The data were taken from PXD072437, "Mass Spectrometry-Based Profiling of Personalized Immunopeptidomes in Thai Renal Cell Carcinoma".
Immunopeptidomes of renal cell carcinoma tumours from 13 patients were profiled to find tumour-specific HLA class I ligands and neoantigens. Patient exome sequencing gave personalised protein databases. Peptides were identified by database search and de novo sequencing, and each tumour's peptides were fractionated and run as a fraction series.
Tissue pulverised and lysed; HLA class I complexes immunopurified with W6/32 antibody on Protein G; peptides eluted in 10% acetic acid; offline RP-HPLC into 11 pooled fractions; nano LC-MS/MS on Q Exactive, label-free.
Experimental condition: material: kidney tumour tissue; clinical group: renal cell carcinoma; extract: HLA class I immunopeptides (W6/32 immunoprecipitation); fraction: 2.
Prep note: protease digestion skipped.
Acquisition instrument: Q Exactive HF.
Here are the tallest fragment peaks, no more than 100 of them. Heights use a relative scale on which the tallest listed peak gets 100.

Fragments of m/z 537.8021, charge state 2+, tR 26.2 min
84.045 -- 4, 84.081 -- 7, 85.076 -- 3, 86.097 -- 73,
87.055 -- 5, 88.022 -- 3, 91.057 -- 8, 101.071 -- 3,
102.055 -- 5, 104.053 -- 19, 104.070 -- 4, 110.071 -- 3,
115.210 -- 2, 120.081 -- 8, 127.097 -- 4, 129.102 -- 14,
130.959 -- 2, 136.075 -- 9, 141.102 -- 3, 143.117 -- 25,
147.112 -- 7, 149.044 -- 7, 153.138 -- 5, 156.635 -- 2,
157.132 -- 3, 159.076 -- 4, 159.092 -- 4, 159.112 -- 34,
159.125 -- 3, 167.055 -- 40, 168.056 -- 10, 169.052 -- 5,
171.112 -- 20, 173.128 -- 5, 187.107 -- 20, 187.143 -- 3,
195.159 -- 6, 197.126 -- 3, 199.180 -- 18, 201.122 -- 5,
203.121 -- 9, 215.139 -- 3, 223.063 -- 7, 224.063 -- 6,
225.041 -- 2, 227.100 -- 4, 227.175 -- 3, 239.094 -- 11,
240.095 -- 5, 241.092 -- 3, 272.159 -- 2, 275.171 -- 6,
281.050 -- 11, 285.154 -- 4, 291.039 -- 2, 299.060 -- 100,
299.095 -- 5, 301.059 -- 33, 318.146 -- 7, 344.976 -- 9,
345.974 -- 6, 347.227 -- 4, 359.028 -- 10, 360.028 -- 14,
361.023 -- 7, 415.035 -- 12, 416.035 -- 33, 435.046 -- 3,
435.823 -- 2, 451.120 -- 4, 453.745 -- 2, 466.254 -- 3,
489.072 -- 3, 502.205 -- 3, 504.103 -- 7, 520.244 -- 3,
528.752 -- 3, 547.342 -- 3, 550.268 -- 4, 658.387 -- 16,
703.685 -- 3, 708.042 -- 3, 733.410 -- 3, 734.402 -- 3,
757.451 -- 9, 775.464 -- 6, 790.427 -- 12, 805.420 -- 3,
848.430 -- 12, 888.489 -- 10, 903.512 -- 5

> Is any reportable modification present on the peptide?
No reportable modification.

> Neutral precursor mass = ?
1073.590 Da, which is the difference m/z − 1.00728 multiplied by 2.

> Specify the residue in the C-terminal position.
Lysine (K)

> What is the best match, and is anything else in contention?
SVMVGNLVAGK, fairly confident, 95%

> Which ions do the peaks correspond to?
K-NH3 immonium at 84.08 | L/I immonium at 86.10 | N immonium at 87.06 | M immonium at 104.05 | y1-H2O at 129.10 | y1 at 147.11 | a2 at 159.11 | b2 at 187.11 | y3 at 275.17 | int(GNL) at 285.15 | b3 at 318.15 | y7 at 658.39 | y8 at 757.45 | y9 at 888.49

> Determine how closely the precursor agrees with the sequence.
Error -0.6 ppm vs. calculated m/z 537.8024.